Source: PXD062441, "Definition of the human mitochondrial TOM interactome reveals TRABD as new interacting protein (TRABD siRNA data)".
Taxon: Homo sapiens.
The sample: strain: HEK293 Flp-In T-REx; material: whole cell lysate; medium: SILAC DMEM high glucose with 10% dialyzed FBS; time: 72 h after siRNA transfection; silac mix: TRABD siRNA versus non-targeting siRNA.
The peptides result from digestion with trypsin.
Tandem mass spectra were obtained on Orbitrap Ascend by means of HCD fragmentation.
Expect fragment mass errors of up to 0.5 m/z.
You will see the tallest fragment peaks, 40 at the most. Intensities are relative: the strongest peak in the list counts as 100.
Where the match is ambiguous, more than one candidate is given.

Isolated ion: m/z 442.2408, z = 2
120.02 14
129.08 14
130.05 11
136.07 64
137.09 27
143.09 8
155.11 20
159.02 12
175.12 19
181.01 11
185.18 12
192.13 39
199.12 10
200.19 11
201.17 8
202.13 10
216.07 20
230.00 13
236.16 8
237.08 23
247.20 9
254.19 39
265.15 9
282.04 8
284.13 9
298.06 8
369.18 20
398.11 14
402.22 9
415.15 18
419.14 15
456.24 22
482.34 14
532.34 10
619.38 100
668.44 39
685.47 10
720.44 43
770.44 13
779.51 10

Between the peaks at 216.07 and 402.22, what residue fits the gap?
The peaks are 186.15 apart, matching tryptophan (W) with residue mass 186.08.

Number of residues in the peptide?
7 residues long.

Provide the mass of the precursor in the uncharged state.
The value is 882.467 Da, the product of (m/z − 1.00728) and 2.

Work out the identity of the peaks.
| m/z | ion |
|---|---|
| 155.11 | y1 |
| 159.02 | W immonium |
| 199.12 | b2-NH3 |
| 216.07 | b2 |
| 236.16 | y2-H2O |
| 254.19 | y2 |
| 369.18 | y3 |
| 402.22 | b3 |
| 482.34 | y4 |
| 668.44 | y5 |

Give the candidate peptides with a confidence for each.
SQWLDVK(+8), 0.99

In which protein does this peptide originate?
Glutathione S-transferase Mu 3 (GSTM3, P21266), residues 48 to 54.

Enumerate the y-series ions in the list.
y1, y2, y3, y4 and y5.

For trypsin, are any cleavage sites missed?
There are none.